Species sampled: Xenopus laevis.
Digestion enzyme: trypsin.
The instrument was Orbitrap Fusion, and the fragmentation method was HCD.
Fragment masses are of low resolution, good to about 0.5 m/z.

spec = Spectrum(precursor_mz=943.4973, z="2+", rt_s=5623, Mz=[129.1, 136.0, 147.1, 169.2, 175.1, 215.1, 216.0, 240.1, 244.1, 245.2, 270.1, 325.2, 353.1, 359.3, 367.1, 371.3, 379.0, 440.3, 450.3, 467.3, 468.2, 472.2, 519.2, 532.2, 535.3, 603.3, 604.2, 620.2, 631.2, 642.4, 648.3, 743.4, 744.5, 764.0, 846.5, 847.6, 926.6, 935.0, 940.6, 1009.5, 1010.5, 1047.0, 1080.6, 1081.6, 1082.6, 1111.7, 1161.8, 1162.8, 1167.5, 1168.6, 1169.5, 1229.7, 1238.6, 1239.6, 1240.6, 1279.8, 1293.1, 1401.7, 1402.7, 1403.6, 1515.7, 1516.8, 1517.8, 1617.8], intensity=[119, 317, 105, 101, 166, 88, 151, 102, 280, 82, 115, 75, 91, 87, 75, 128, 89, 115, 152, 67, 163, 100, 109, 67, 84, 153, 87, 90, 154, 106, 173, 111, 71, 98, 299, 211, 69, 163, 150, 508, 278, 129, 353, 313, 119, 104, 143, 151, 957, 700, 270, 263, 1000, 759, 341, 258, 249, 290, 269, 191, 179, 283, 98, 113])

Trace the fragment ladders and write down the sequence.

Given a precursor m/z of 943.4973 and a charge of 2+, the neutral mass equals 1884.980 Da.

The y ladder begins at 19.018 (water plus a proton) and is read from the C-terminus:
y1 175.1: +156.1 = R
y3 359.3: +184.2 = possibly A + L/I, or P + S
y4 472.2: +112.9 = L/I
y6 642.4: +170.2 = possibly A + V, or G + L/I
y7 743.4: +101.0 = T
y8 846.5: +103.1 = C
y9 1009.5: +163.0 = Y
y10 1080.6: +71.1 = A
y11 1167.5: +86.9 = S
y12 1238.6: +71.1 = A
y13 1401.7: +163.1 = Y
y14 1515.7: +114.0 = N
From the last y ion to the intact peptide (MH+): 370.3 = an unread stretch

b series from the N-terminal end, starting value H+ (1.007):
b? 270.1: +269.1 = possibly L/I + R
b? 371.3: +101.2 = T
b? 648.3: +277.0 = possibly N + Y

These singly charged ions give only part of the sequence: [gap 269.1]TNYASAYCT[gap 170.2]L[gap 184.2]R. L stands for leucine or isoleucine, which have the same mass.

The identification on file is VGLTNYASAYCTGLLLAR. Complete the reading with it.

269.1: VGL, 269.174 by calculation
170.2: GL, 170.106 by calculation
184.2: LA, 184.121 by calculation
Peptide mass: 1884.977 Da (calculated).

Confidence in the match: 99%
Assignments:
m/z 129.1: a2
m/z 136.0: Imm-Y
m/z 175.1: y1
m/z 270.1: b3
m/z 353.1: b4-H2O
m/z 359.3: y3
m/z 371.3: b4
m/z 467.3: b5-H2O
m/z 468.2: b5-NH3
m/z 472.2: y4
m/z 620.2: a6 or y12++
m/z 631.2: b6-NH3
m/z 642.4: y6
m/z 648.3: b6
m/z 743.4: y7
m/z 846.5: y8
m/z 847.6: y8 13C
m/z 1009.5: y9
m/z 1010.5: y9 13C
m/z 1080.6: y10
m/z 1167.5: y11
m/z 1168.6: y11 13C
m/z 1238.6: y12
m/z 1239.6: y12 13C
m/z 1401.7: y13
m/z 1402.7: y13 13C
m/z 1515.7: y14